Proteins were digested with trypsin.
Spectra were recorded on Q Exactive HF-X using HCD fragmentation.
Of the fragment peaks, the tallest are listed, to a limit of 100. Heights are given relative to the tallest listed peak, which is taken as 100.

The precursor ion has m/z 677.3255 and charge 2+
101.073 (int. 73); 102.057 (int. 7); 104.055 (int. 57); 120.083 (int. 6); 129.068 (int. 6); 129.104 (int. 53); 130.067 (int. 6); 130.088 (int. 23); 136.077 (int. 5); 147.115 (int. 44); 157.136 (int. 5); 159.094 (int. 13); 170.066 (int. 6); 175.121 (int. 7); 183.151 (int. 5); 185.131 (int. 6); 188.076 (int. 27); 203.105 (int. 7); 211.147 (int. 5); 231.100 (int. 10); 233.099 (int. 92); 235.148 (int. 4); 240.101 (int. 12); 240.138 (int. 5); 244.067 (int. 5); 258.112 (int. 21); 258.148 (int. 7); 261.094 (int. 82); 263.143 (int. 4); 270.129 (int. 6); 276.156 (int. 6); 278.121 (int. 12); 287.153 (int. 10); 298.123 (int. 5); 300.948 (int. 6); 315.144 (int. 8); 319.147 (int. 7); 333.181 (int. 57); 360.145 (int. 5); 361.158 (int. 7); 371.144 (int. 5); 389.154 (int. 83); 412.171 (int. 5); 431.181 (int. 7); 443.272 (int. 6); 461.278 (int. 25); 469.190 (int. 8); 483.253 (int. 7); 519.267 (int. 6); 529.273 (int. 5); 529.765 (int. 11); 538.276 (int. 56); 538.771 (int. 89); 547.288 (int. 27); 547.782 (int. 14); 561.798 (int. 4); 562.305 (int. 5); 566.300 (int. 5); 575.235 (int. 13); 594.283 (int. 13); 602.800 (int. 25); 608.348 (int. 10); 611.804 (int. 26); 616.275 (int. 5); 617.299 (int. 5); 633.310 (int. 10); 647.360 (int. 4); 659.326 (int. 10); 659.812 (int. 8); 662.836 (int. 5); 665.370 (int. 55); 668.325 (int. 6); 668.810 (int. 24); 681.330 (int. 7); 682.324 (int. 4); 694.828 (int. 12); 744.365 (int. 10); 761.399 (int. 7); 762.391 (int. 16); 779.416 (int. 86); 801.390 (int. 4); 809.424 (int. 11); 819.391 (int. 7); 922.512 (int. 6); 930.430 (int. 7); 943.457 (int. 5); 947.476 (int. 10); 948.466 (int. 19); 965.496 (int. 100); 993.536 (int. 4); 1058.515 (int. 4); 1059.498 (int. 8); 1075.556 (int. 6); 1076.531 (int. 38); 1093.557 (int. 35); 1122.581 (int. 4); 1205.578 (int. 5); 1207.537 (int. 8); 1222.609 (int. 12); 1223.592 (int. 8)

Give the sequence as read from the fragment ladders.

With a charge of 2+, the precursor at m/z 677.3255 amounts to 1352.636 Da as a neutral molecule.

y series, C-terminal end first, starting from the mass of water plus a proton (19.018):
y1 147.115: +128.097 = K
y2 276.156: +129.041 = E
y3 333.181: +57.025 = G
y4 461.278: +128.097 = K
y5 608.348: +147.070 = F
y6 665.370: +57.022 = G
y7 779.416: +114.046 = N
y8 965.496: +186.080 = W
y9 1093.557: +128.061 = Q
y10 1222.609: +129.052 = E
Gap from the last y ion to MH+: 131.03 = M

From the N-terminus, the b series, with one proton (1.007) as its origin:
b2 261.094: +260.087 = a gap that could be E + M
b3 389.154: +128.060 = Q
b4 575.235: +186.081 = W
b(n) 1207.537: +632.302 = an unassigned stretch
Whole peptide (MH+, less water) minus the last b ion: 128.10 = K

Assigned peptide MEQWNGFKGEK, theoretical mass 1352.618 Da.

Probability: 0.99
Peak assignments:
101.073,imm Q
102.057,imm E
104.055,imm M
120.083,imm F
129.104,y1-H2O
130.088,y1-NH3
147.115,y1
159.094,imm W
233.099,a2
240.101,internal EQ-H2O
258.112,internal EQ
258.148,y2-H2O
261.094,b2
276.156,y2
319.147,internal NGF
333.181,y3
361.158,a3
371.144,b3-H2O
389.154,b3
443.272,y4-H2O
461.278,y4
483.253,y8++
538.276,y9-H2O++
538.771,y9-NH3++
547.288,y9++
575.235,b4
602.800,y10-H2O++
608.348,y5
611.804,y10++
647.360,y6-H2O
665.370,y6
668.325,prec-H2O++
668.810,prec-NH3++
761.399,y7-H2O
762.391,y7-NH3
779.416,y7
948.466,y8-NH3
965.496,y8
1076.531,y9-NH3
1093.557,y9
1205.578,y10-NH3
1207.537,b10
1222.609,y10
Likely interfering peptide: TEEALKDVYER [z=2] - y1 175.121, b2 231.100, b3 360.145, b4 431.181, y4 566.300, y5 681.330, y6 809.424, y7 922.512